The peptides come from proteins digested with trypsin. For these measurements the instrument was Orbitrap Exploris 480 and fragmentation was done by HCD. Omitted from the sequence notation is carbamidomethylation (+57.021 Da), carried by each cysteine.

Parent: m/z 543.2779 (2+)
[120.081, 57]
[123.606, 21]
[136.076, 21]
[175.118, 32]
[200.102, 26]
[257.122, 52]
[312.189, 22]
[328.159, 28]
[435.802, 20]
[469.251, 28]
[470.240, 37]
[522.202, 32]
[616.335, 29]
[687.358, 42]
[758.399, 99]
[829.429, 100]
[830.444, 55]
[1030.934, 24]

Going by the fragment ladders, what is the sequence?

The precursor ion (m/z 543.2779, charge 2+) has a neutral mass of 1084.541 Da.

Reading from the C-terminal end, the y series starts at water plus a proton (19.018):
y1 175.118: +156.100 = R
y3 469.251: +294.133 = perhaps F + F
y4 616.335: +147.084 = F
y5 687.358: +71.023 = A
y6 758.399: +71.041 = A
y7 829.429: +71.030 = A
Spacing between the final y ion and MH+: 256.12 = perhaps Q + Q

Starting from a proton (1.007), the b series reads from the N-terminus:
b? 257.122: +256.115 = perhaps Q + Q
b? 328.159: +71.037 = A
b? 470.240: +142.081 = perhaps A + A

Putting the steps together: {256.115}AAAF{294.133}R. This is not a full sequence.

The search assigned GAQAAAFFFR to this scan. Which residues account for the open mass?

256.115 = GAQ (calculated 256.117)
294.133 = FF (calculated 294.137)
The peptide's calculated mass is 1084.545 Da.

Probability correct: 99%
Identified fragments:
* 829.429 = y7
* 758.399 = y6
* 120.081 = imm. F
* 257.122 = b3
* 687.358 = y5
* 470.240 = b6
* 175.118 = y1
* 616.335 = y4
* 469.251 = y3
* 328.159 = b4
* 200.102 = AQ internal